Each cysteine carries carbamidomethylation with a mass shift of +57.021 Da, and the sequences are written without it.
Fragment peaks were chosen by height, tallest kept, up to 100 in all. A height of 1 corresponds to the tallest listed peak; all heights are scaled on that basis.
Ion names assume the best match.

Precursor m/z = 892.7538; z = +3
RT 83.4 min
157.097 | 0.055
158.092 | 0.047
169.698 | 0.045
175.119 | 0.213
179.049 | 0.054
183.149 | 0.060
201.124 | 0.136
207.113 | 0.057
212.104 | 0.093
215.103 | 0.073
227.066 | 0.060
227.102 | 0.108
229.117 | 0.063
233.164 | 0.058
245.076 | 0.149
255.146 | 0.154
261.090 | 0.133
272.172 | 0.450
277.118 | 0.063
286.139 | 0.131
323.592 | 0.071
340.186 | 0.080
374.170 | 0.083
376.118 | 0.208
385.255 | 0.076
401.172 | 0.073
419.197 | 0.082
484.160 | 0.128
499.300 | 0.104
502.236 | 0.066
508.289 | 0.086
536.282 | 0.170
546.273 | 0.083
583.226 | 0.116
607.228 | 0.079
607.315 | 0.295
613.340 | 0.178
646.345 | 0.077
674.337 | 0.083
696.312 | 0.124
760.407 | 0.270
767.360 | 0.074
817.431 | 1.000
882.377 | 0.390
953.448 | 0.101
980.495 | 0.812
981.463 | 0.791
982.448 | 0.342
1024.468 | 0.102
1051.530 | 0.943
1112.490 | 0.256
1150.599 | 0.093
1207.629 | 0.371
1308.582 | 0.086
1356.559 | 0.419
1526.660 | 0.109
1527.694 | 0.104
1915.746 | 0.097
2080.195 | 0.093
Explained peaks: 175.119 [y_1+] | 272.172 [y_2+] | 385.255 [y_3+] | 499.300 [y_4+] | 613.340 [y_5+] | 760.407 [y_6+] | 817.431 [y_7+] | 980.495 [y_8+] | 1051.530 [y_9+] | 1150.599 [y_10+] | 1207.629 [y_11+] | 286.139 [b_3+] | 536.282 [b_5+] | 607.315 [b_6+] | 882.377 [b_8+] | 1112.490 [b_10+] | 1356.559 [b_12+] | 1526.660 [b_14+] | 158.092 [y_1-NH3+] | 255.146 [y_2-NH3+] | 508.289 [a_5+] | 157.097 [GV internal] | 201.124 [DL-CO internal] | 215.103 [DV internal] | 227.066 [ED-H2O internal] | 229.117 [DL internal] | 245.076 [ED internal] | 261.090 [ME internal] | 376.118 [MED internal] | 484.160 [HACD internal]
Top candidate: ADVLHACDVMEDLGVAYGFNNLPR
Confidence: very high, 99%
Precursor mass error: -2.9 ppm | Bond coverage: 17 of 23 | From protein: phenylalanine--tRNA ligase (MMYC01_205597, A0A175VYR4) | Position in protein: 348-371 | Observed mass: 2675.240 Da | Order not fixed by the main ion series: A1-V3, L4-H5, C7-D8, V9-M10, E11-D12

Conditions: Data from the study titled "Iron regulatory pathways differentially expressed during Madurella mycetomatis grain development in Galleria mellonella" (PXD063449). Sample from Madurella mycetomatis. Conditions of this sample: strain: MM55; material: mycelia; treatment: iron limitation; time: 7 days; medium: iron-deplete yeast nitrogen base with glucose and glutamine, pH 6.5; extract: SDS lysate, FASP tryptic digest. The digesting enzyme was trypsin. The peptide ions were fragmented by HCD; the mass spectrometer was Q Exactive.